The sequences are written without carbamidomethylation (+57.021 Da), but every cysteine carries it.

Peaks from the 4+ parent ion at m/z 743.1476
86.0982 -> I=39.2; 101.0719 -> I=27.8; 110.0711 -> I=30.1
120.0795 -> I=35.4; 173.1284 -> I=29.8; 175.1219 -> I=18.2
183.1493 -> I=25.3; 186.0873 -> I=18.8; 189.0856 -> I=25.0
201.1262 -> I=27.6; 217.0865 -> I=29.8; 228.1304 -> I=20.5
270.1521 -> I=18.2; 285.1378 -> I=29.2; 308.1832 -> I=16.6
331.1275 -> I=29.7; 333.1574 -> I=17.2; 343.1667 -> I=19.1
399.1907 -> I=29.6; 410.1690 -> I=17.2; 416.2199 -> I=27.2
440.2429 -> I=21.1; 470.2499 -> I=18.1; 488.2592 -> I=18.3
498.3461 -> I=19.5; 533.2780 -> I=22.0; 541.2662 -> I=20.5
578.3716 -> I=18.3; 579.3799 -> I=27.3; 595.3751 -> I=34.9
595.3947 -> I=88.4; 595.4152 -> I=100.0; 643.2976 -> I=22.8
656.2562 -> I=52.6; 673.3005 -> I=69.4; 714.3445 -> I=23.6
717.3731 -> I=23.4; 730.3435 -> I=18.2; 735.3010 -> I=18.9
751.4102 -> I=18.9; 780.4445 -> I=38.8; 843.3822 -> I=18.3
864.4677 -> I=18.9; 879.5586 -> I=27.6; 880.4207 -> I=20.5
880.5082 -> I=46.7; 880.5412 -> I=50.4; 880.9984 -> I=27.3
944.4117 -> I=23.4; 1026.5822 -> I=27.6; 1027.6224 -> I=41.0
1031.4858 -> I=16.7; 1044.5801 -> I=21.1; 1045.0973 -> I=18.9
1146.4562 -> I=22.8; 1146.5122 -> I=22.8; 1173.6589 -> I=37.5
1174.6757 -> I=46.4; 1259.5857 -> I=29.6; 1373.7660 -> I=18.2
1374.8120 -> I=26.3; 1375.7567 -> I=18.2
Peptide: SENLDNPIQTVSLGQSLFFHFPPLLR
Estimated probability: 90%
Calculated mass: 2968.5447 Da | Precursor error: +5.6 ppm | Neutral mass: 2968.561 Da
Peak annotations: 86.0982: immonium L/I, 101.0719: immonium Q, 110.0711: immonium H, 120.0795: immonium F, 175.1219: y1, 189.0856: a2, 331.1275: b3, 498.3461: y4, 578.3716: y5-NH3, 595.3947: y5, 656.2562: b6-NH3, 751.4102: y12++, 1026.5822: y8, 1173.6589: y9, 1373.7660: y11

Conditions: This one is from Homo sapiens. Digest: trypsin. Instrument of acquisition: TripleTOF 5600.